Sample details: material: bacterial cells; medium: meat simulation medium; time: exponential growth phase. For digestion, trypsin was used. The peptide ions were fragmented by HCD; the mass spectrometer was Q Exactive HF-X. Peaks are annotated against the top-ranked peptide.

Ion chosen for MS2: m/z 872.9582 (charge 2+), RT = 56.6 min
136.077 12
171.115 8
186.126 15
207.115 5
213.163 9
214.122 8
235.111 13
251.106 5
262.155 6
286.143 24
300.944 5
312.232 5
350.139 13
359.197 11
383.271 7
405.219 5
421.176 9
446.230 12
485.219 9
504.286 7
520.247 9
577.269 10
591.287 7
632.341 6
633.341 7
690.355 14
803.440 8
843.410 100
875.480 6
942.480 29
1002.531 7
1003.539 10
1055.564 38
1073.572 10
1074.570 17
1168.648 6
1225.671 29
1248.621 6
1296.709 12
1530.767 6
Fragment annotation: 359.197 (y3+ +PDK), 446.230 (y4+ +S), 843.410 (y8+), 942.480 (y9+ +V), 1055.564 (y10+ +L), 1168.648 (y11+ +I), 1225.671 (y12+ +G), 1296.709 (y13+ +A), 171.115 (b2+ +VA), 286.143 (b3+ +D), 520.247 (b5+ +YA), 577.269 (b6+ +G), 690.355 (b7+ +I), 803.440 (b8+ +L), 207.115 (internal YA-CO), 213.163 (internal LV), 235.111 (internal YA), 350.139 (internal ADY), 383.271 (internal GILV), 405.219 (internal YAGI), 421.176 (internal ADYA), 485.219 (internal PGGWS), 136.077 (imm Y)
Potential peptides: {"VADYAGILVPGGWSPDK": "firm, 99%"}
Mods: none | Elemental formula: C81H121N19O24 | Calculated mass: 1743.8832 Da | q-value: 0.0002 | Source protein: Type 1 glutamine amidotransferase domain-containing protein (RAK27_04415, A0AAW9JMS3) | Taxon: Carnobacterium maltaromaticum | Stretches of unproven order: V1-A2, P10-W13, P15-K17
Further peaks fit a co-eluting peptide: NVNDNLAQEIQELSR [z=2] - 214.122 (b2+), 262.155 (y2+), 504.286 (y4+), 632.341 (y5+), 1002.531 (y8+), 1073.572 (y9+)